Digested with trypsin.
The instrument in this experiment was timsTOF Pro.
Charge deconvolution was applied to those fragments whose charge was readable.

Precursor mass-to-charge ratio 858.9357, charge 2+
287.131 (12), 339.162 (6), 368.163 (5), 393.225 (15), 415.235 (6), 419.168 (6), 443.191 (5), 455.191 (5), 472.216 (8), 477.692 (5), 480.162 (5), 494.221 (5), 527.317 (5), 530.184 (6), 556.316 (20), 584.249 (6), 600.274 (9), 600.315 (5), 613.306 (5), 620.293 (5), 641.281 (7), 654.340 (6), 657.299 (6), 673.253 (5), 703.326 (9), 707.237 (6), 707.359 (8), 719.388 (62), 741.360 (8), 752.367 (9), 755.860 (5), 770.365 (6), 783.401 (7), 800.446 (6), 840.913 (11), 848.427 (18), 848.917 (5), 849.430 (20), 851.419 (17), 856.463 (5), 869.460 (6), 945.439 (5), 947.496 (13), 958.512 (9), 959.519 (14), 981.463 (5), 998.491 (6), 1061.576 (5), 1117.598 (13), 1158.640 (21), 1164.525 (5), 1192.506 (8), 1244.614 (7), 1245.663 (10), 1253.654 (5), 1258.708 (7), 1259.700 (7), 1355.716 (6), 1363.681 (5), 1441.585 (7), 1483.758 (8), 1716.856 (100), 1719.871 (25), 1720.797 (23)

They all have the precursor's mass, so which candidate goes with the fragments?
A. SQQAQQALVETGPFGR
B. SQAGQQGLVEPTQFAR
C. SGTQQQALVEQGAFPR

B, that is, SQAGQQGLVEPTQFAR. A count of matched b and y ions gives 0 for A, 12 for B and 0 for C.

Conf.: 0.99
Interpreted peaks: y6 719.388, y7 848.427, y3 393.225, y8 947.496, y10 1117.598, b3 287.131, y11 1245.663, b8-H2O 752.367, b6 600.274, y13-NH3++ 707.359, b5 472.216, y14-H2O 1483.758, b9 869.460, b10 998.491, b7 657.299, y12-H2O 1355.716, b10-NH3 981.463, b5-NH3 455.191